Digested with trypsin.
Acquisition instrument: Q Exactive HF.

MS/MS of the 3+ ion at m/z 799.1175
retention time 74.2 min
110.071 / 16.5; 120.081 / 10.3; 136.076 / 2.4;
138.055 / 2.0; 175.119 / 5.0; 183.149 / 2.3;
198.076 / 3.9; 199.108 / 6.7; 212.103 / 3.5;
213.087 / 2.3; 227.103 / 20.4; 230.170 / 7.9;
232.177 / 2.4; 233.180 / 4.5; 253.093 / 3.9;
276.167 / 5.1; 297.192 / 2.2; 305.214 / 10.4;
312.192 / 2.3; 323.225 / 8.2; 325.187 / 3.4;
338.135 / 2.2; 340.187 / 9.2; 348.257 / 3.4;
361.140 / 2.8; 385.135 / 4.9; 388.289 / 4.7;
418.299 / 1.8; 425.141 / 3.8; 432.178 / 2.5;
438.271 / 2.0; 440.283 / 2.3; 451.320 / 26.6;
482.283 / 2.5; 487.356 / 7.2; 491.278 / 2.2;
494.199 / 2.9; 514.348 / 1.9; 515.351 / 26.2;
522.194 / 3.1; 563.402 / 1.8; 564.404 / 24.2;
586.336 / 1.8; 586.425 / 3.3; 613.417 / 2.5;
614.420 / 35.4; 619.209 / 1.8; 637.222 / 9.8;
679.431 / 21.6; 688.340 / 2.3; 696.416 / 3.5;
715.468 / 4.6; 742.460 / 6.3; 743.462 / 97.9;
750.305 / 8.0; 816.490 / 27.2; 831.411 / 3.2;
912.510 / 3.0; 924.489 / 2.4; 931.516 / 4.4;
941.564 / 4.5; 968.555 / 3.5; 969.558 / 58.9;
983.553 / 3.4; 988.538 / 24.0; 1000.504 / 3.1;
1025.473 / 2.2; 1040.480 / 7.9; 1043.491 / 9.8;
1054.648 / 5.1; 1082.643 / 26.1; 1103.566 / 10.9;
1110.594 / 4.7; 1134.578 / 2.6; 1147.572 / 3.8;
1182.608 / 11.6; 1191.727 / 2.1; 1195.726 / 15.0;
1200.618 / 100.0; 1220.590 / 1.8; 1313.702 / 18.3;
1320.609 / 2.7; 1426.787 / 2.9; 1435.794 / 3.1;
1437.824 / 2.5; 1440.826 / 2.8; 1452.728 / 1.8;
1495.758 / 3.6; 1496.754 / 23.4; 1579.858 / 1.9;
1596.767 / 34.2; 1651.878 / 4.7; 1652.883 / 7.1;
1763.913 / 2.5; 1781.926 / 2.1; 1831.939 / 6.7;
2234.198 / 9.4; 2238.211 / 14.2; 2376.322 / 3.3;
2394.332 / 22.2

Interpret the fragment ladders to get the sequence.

The neutral mass is 2394.331 Da for the 3+ precursor at m/z 799.1175.

y series read C-terminus first; origin at water plus a proton (19.018):
y1 451.320: +432.302 = K(+304.21)
y2 564.404: +113.084 = L/I
y3 679.431: +115.027 = D
y4 816.490: +137.059 = H
y5 931.516: +115.026 = D
y6 988.538: +57.022 = G
y7 1103.566: +115.028 = D
y8 1200.618: +97.052 = P
y9 1313.702: +113.084 = L/I
y10 1426.787: +113.085 = L/I
y12 1652.883: +226.096 = a mass that would fit E + P
y13 1781.926: +129.043 = E
Between the last y ion and the whole peptide (MH+): 613.41 = a gap, not read here

b ions in order from the N-terminus, measured from a proton (1.007):
b2 515.351: +514.344 = a mass that would fit L/I + P, after taking off the terminal +304.21
b3 614.420: +99.069 = V
b4 743.462: +129.042 = E
b6 969.558: +226.096 = a mass that would fit E + P
b7 1082.643: +113.085 = L/I
b8 1195.726: +113.083 = L/I
b(n) 1579.858: +384.132 = a gap, not read here
b(n) 1831.939: +252.081 = a mass that would fit D + H
From the last b ion up to MH+ less water: 545.39 = a mass that would fit K(+304.21) + L/I

Sequence with mass gaps: <gap 514.344>VE<gap 226.096>LLPDGDHDLK(+304.21). L stands for leucine or isoleucine, which have the same mass.

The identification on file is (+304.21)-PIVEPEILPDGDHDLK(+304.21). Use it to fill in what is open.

- (+304.21)-PI: calculated 514.344, observed 514.344
- PE: calculated 226.095, observed 226.096
Its calculated mass is 2394.329 Da, and the precursor gives 2394.331.

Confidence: 0.99
Identified fragments: {"1200.618": "y8+", "743.462": "b4+", "969.558": "b6+", "614.420": "b3+", "816.490": "y4+", "451.320": "y1+", "515.351": "b2+", "1082.643": "b7+", "564.404": "y2+", "988.538": "y6+", "679.431": "y3+", "227.103": "int. EP", "1313.702": "y9+", "110.071": "Imm-H", "1195.726": "b8+", "1182.608": "y8-H2O+", "1103.566": "y7+", "305.214": "intact tag", "637.222": "int. PDGDHD", "340.187": "int. PEI", "487.356": "a2+", "1652.883": "y12+", "1831.939": "b14+", "199.108": "int. EP-CO", "1054.648": "a7+", "385.135": "int. PDGD", "715.468": "a4+", "941.564": "a6+", "931.516": "y5+", "253.093": "int. DH", "425.141": "int. DGDH", "586.425": "a3+", "522.194": "int. PDGDH", "1426.787": "y10+", "1763.913": "y13-H2O+", "213.087": "int. PD", "1781.926": "y13+", "1579.858": "b12+"}